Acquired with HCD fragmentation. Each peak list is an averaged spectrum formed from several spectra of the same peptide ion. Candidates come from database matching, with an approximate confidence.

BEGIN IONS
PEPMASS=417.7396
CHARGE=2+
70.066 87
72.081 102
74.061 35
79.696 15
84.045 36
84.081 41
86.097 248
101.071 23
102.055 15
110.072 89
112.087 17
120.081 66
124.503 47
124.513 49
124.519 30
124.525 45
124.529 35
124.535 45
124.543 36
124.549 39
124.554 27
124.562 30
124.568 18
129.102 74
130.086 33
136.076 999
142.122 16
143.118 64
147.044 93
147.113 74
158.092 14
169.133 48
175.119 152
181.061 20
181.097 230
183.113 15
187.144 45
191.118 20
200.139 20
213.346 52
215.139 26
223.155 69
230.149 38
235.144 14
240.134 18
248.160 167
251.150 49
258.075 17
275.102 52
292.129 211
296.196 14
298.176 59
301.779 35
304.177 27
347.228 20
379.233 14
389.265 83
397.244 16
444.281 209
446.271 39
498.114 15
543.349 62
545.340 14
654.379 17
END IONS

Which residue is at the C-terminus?
Lysine, K.

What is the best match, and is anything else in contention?
YQVPVTK 99%

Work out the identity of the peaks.
70.066,imm P
72.081,imm V
74.061,imm T
84.045,imm Q-NH3
84.081,imm K-NH3
101.071,imm Q
129.102,y1-H2O
130.086,y1-NH3
136.076,imm Y
147.113,y1
230.149,y2-H2O
248.160,y2
275.102,b2-NH3
292.129,b2
296.196,int VPV
298.176,int PVT
347.228,y3
397.244,int VPVT
444.281,y4
543.349,y5
654.379,y6-NH3